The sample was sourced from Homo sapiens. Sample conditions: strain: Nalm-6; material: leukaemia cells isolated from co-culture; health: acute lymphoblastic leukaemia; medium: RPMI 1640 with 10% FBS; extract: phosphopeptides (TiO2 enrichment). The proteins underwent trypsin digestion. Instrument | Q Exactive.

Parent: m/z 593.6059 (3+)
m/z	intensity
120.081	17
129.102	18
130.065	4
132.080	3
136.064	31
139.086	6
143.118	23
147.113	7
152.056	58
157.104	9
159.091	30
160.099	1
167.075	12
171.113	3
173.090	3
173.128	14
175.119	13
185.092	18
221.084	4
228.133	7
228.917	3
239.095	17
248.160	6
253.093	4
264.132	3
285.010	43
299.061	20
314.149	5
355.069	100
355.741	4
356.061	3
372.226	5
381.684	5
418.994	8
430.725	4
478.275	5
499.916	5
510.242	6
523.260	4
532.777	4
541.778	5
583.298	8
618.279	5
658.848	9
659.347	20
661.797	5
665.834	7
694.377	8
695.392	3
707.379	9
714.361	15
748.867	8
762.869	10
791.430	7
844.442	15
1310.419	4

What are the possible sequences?
SPS[Phospho]PFTHTHLAQGYR 98%

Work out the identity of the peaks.
175.12 is y_1; 523.26 is y_4; 707.38 is y_6; 844.44 is y_7; 541.78 is y_9++; 665.83 is y_11++; 714.36 is y_12++; 185.09 is b_2; 532.78 is y_9-H2O++; 583.30 is y_10-H2O++; 748.87 is y_13-H3PO4++; 120.08 is immonium F

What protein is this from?
Breast cancer type 1 susceptibility protein (BRCA1, P38398), residues 1189 to 1203.

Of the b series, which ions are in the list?
b2.

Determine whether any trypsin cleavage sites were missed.
There are none.

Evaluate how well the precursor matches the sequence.
Calculation gives m/z 593.6052, hence an error of +1.2 ppm.